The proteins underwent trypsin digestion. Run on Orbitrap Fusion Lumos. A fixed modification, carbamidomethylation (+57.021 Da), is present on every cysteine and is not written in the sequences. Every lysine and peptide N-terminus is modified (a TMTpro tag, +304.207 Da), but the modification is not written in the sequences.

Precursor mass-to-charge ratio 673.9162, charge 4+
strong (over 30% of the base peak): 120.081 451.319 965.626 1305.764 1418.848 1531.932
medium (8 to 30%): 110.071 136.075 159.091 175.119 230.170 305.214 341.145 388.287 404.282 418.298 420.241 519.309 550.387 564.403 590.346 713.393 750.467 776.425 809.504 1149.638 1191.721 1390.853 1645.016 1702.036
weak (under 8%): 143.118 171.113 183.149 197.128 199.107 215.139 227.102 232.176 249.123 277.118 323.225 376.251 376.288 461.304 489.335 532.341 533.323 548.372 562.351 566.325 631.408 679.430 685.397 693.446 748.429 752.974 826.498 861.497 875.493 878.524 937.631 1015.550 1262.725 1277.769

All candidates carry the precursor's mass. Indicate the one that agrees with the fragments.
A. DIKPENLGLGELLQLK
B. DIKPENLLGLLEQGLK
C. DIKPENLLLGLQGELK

Answer: C

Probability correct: 0.99
Fragment annotation:
ion	m/z
y1	451.319
y2	564.403
y3	693.446
y4	750.467
y5	878.524
b1	420.241
b2	533.323
b3	965.626
b5	1191.721
b6	1305.764
b7	1418.848
b8	1531.932
b9	1645.016
b10	1702.036
y5-17	861.497
a3	937.631
a6	1277.769
a7	1390.853
int(LG-28)	143.118
int(LG)	171.113
int(PE-28)	199.107
int(PE)	227.102
int(PEN)	341.145
whole tag	305.214